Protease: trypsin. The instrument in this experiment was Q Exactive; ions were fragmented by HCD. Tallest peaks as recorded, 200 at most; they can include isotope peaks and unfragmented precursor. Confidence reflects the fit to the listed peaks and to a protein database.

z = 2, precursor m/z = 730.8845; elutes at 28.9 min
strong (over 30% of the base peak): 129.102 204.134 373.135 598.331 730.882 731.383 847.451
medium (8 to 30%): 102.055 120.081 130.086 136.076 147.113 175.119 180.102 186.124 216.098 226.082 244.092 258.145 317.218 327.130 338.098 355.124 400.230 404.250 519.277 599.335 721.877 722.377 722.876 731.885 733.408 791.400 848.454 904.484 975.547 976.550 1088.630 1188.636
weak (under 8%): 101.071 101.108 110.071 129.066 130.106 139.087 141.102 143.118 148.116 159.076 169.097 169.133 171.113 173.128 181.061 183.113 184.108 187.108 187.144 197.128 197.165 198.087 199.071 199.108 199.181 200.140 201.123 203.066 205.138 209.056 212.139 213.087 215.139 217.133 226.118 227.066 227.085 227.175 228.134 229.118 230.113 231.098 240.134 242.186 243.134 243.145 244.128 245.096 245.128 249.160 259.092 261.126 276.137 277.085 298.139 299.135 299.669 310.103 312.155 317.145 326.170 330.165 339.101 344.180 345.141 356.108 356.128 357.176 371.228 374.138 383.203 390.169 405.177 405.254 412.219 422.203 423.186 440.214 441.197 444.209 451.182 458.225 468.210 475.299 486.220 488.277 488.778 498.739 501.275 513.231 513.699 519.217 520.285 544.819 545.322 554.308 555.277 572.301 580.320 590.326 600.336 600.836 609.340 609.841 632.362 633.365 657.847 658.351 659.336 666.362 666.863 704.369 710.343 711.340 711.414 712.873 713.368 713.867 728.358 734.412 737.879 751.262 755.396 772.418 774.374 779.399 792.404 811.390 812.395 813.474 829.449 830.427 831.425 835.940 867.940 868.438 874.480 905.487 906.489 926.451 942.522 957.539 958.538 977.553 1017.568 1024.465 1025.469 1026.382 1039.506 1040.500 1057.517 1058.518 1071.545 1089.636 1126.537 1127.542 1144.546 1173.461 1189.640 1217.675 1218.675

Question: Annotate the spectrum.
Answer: immonium K at 101.108; a1 at 102.055; y1-18 at 129.102; y1-17 at 130.086; y1-18 M+1 at 130.106; int. LG-28 at 143.118; y1 at 147.113; y1 M+1 at 148.116; int. LG at 171.113; int. SL-28 at 173.128; int. SL-18 at 183.113; y2-18 at 186.124; y2-17 at 187.108; int. TL-28 at 187.144; int. TL-18 at 197.128; int. SL at 201.123; int. DS at 203.066; y2 at 204.134; y2 M+1 at 205.138; int. TL at 215.139; a2 at 216.098; b2-18 at 226.082; b2-17 at 227.066; b2-18 M+1 at 227.085; int. LD at 229.118; int. SLG-18 at 240.134; int. LK at 242.186; int. EL at 243.134; int. KN at 243.145; b2 at 244.092; b2 M+1 at 245.096; int. SLG at 258.145; int. TLD-18 at 312.155; y3 at 317.218; int. TLD at 330.165; a3 at 345.141; b3-18 at 355.124; b3-17 at 356.108; b3-18 M+1 at 356.128; int. NEL at 357.176; int. ELK at 371.228; b3 at 373.135; b3 M+1 at 374.138; y4 at 404.250; y4 M+1 at 405.254; int. NTLD at 444.209; a4 at 458.225; b4-18 at 468.210; b4 at 486.220; y9^2 at 488.277; y9^2 M+1 at 488.778; y5 at 519.277; y5 M+1 at 520.285; y10^2 at 544.819; y10^2 M+1 at 545.322; y11^2 at 609.340; y11^2 M+1 at 609.841; y6 at 632.362; y6 M+1 at 633.365; y12-17^2 at 657.847; y12-17^2 M+1 at 658.351; y12^2 at 666.362; y12^2 M+1 at 666.863; b6-18 at 710.343; p-18^2 at 721.877; p-18^2 M+1 at 722.377; p-18^2 M+2 at 722.876; b6 at 728.358; p^2 at 730.882; p^2 M+1 at 731.383; p^2 M+2 at 731.885; y7 at 733.408; y7 M+1 at 734.412; b7-18 at 811.390; b7-18 M+1 at 812.395; y8-18 at 829.449; y8-17 at 830.427; y8-17 M+1 at 831.425; y8 at 847.451; y8 M+1 at 848.454; y9-18 at 957.539; y9-18 M+1 at 958.538; y9 at 975.547; y9 M+1 at 976.550; y9 M+2 at 977.553; b9-18 at 1039.506; b9 at 1057.517; b9 M+1 at 1058.518; y10 at 1088.630; y10 M+1 at 1089.636; b10-18 at 1126.537; b10-18 M+1 at 1127.542; b10 at 1144.546; y11 at 1217.675; y11 M+1 at 1218.675

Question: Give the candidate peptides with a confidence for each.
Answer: ENELKNTLDSLGK
Estimated probability: 99%